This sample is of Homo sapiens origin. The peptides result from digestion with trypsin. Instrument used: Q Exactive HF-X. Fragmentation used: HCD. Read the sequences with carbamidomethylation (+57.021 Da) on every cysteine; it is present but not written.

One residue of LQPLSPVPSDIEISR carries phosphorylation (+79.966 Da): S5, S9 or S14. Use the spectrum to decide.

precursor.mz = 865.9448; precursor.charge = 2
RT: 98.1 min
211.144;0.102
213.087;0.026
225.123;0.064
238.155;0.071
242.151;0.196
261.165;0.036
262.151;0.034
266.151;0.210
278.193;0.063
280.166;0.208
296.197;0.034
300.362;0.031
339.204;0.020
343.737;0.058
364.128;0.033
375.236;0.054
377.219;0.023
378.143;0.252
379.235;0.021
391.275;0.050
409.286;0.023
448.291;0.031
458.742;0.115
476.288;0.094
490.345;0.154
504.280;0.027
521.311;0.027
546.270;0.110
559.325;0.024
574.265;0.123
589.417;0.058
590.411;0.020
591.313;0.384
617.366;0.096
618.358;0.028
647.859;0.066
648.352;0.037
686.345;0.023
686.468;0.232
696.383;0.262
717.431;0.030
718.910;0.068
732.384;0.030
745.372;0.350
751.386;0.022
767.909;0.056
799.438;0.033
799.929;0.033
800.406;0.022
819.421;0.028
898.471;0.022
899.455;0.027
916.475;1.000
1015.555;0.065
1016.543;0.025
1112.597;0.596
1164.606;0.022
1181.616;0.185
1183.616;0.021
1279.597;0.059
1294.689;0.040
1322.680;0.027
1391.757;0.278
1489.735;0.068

The site is S5: LQPLS(+79.97)PVPSDIEISR. A fit to y(8)++ at 458.742, y(8) at 916.475 and y(10) at 1112.597 is obtained with S5 and not with S9. Putting the modification on S5 matches y(8)++ at 458.742, y(8) at 916.475 and y(10) at 1112.597; putting it on S14 does not.

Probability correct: 0.99
Fragment annotation:
- int PL, 211.144
- b(2)-NH3, 225.123
- b(2), 242.151
- y(2), 262.151
- b(3), 339.204
- int S(+79.97)PV, 364.128
- y(3), 375.236
- int PLS(+79.97), 378.143
- y(8)++, 458.742
- y(4), 504.280
- b(5)-H3PO4, 521.311
- int PLS(+79.97)PV, 574.265
- y(11)-H3PO4++, 591.313
- y(5), 617.366
- b(6)-H3PO4, 618.358
- y(12)-H3PO4++, 647.859
- y(13)-H3PO4++, 696.383
- b(7)-H3PO4, 717.431
- y(6), 732.384
- y(13)++, 745.372
- y(7), 819.421
- y(8)-H2O, 898.471
- y(8)-NH3, 899.455
- y(8), 916.475
- y(9), 1015.555
- b(10)-H3PO4, 1016.543
- y(10), 1112.597
- y(11)-H3PO4, 1181.616
- y(11), 1279.597
- y(13)-H3PO4, 1391.757
- y(13), 1489.735